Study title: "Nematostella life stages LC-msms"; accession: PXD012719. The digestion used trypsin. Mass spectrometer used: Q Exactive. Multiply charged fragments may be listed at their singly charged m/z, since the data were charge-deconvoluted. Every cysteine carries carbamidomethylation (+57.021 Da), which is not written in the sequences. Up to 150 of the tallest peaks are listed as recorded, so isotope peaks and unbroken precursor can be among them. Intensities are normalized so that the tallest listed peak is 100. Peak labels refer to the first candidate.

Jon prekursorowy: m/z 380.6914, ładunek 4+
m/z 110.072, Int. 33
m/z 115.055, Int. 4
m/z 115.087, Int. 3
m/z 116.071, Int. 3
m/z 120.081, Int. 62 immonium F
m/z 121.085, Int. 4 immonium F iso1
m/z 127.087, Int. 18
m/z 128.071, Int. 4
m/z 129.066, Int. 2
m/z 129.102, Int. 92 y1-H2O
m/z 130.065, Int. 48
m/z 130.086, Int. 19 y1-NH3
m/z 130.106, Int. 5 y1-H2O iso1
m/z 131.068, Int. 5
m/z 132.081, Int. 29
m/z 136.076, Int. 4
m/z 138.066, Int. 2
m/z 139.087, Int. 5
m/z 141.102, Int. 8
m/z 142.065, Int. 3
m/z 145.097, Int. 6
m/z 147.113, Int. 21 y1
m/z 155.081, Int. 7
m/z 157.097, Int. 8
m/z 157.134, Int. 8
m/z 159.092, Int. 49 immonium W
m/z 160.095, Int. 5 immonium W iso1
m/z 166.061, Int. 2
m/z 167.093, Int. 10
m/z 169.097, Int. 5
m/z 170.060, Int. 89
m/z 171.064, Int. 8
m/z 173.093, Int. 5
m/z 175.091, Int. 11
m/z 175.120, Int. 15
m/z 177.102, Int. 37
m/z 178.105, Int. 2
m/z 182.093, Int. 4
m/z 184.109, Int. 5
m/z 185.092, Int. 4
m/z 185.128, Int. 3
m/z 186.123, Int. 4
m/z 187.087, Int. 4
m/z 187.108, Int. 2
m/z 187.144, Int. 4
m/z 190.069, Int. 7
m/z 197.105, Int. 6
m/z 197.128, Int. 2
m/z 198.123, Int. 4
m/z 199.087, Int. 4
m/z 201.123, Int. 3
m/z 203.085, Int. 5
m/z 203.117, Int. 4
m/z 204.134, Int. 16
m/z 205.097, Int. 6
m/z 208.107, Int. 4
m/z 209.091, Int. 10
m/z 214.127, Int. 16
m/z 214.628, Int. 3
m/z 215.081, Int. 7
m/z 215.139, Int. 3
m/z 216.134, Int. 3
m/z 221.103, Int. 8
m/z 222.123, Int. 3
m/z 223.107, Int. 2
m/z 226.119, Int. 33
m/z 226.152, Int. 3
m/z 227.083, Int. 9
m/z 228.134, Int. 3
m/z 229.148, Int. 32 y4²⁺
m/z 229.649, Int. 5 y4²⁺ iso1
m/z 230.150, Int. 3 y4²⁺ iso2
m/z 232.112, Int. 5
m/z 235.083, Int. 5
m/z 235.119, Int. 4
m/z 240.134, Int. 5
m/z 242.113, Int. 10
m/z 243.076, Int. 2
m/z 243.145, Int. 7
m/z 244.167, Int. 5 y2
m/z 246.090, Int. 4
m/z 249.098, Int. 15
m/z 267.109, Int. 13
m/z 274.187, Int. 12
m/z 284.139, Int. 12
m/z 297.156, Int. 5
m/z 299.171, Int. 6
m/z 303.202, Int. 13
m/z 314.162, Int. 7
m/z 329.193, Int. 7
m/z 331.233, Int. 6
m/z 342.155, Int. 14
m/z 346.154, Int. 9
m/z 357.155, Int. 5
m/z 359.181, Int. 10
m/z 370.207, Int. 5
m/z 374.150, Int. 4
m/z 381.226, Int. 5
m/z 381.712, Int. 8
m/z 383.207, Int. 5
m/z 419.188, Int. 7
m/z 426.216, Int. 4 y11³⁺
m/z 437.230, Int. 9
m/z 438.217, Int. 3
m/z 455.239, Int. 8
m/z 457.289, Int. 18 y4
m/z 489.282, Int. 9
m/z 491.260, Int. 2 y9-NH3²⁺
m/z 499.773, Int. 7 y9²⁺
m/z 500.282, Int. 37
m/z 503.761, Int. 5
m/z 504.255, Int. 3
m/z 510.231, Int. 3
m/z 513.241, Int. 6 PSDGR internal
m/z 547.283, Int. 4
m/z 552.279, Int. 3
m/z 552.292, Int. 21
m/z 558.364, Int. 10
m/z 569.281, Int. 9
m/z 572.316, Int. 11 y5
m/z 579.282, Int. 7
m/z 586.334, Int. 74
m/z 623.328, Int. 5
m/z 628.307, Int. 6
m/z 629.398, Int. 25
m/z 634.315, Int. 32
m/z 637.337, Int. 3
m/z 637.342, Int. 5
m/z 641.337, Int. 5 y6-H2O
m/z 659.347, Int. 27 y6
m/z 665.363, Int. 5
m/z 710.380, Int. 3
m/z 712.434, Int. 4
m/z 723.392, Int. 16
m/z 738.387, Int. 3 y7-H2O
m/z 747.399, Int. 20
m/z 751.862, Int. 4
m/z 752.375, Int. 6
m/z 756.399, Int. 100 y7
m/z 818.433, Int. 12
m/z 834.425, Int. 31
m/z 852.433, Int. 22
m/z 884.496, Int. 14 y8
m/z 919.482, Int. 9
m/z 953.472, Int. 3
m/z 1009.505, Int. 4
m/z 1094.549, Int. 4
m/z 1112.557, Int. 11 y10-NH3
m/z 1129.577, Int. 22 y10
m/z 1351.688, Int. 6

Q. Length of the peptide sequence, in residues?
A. Residues: 13.

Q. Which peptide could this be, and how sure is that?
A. WGFMNKPSDGRPK
Estimated probability: 99%

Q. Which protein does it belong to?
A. NADH dehydrogenase [ubiquinone] flavoprotein 1, mitochondrial (NEMVEDRAFT_v1g181539, A7RST7), residues 110 to 122.